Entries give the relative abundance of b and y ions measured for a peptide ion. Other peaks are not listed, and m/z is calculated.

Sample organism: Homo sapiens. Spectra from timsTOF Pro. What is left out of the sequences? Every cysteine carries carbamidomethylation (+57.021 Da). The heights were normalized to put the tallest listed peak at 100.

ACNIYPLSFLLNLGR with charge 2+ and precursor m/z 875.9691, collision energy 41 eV
232.075	99	b2
345.224	41	y3
346.118	100	b3
459.202	58	b4
622.265	48	b5
919.536	31	y8
1032.620	42	y9
1129.673	68	y10
1292.736	40	y11

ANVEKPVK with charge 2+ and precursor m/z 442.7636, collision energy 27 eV
343.234	92	y3
414.198	33	b4
471.329	34	y4
600.372	100	y5
639.346	33	b6
699.440	49	y6
738.414	39	b7
813.483	58	y7

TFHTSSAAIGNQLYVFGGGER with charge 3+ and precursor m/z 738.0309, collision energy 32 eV
475.226	84	y5
544.262	100	b11++
622.294	36	y6
661.294	33	b6
721.363	66	y7
803.368	15	b8
884.426	39	y8
916.452	30	b9
997.510	34	y9
1215.575	53	b12

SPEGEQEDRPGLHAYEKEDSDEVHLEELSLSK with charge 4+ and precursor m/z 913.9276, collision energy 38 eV
500.199	31	b5
528.290	79	y9++
547.345	27	y5
642.346	79	y11++
648.297	80	b12++
676.388	50	y6
752.345	75	b14++
805.430	100	y7
918.514	41	y8
1028.428	13	b9
1111.029	55	y19++
1295.586	27	b12
1299.565	52	b23++

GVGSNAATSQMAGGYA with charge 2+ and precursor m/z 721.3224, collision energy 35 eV
214.119	69	b3
415.194	100	b5
557.268	27	b7
658.315	62	b8
784.329	43	y8
873.406	38	b10
956.414	55	y10
1004.447	49	b11
1189.527	42	b14

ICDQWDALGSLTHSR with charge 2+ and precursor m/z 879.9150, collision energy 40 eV
262.151	37	y2
500.258	42	y4
517.208	41	b4
613.342	28	y5
700.374	49	y6
757.395	67	y7
818.314	85	b6
870.479	5	y8
889.351	100	b7
941.516	39	y9
1002.435	27	b8
1056.543	31	y10
1242.623	34	y11
1259.573	55	b11

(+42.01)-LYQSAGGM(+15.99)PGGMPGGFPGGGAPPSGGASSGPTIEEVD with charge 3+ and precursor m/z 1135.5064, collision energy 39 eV
362.156	73	y3
491.198	72	y4
604.282	72	y5
802.383	99	y7
859.404	100	y8
866.371	94	b8
946.436	72	y9